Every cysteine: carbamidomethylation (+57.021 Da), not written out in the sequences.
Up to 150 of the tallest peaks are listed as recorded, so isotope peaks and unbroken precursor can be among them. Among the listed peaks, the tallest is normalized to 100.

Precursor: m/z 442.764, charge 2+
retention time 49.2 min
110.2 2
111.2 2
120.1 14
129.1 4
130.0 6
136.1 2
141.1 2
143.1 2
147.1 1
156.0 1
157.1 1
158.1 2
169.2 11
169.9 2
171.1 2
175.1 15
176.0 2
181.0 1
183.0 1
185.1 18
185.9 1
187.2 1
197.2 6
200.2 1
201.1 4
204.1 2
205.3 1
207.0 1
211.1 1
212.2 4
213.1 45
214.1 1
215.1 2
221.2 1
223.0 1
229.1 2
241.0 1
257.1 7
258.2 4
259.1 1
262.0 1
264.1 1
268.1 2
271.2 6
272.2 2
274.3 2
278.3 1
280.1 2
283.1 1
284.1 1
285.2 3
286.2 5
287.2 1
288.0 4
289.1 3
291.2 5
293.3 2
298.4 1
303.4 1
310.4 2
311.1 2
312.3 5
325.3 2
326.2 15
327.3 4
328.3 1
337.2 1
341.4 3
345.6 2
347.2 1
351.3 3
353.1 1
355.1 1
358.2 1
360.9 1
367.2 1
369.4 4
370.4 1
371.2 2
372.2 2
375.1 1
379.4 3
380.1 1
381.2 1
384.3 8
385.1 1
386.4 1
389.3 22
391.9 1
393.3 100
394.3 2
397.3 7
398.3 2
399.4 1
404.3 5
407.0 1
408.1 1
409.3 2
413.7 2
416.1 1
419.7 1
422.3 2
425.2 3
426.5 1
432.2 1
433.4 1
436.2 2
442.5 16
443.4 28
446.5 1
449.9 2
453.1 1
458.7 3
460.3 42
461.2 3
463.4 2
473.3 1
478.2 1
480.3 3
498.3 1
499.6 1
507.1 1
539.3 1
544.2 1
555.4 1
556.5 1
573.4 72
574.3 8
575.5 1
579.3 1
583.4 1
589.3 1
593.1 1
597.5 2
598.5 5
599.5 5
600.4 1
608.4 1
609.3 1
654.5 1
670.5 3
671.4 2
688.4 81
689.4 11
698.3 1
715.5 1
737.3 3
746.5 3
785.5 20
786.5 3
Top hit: VPDLATIR
Probability: 70%
Alternatives: VPDIATIR (25%)
I/L variants: identical fragment masses.
Ions assigned, taking the likeliest candidate: y1-NH3 at 158.1; a2 at 169.2; y1 at 175.1; b2 at 197.2; y2-NH3 at 271.2; b3 at 312.3; y3-H2O at 371.2; y7-H2O++ at 384.3; y3 at 389.3; y7++ at 393.3; a4 at 397.3; b4 at 425.2; y4 at 460.3; y4 M+1 at 461.2; y5 at 573.4; y5 M+1 at 574.3; y6-H2O at 670.5; y6-H2O M+1 at 671.4; y6 at 688.4; y6 M+1 at 689.4; y7 at 785.5; y7 M+1 at 786.5

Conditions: Species in the dataset: Rhizobium sp. Leaf68 and Sphingomonas sp. Leaf257. The digestion used trypsin. Tandem mass spectra were obtained on Orbitrap Fusion by means of HCD fragmentation. Fragment masses are of low resolution, good to about 0.5 m/z.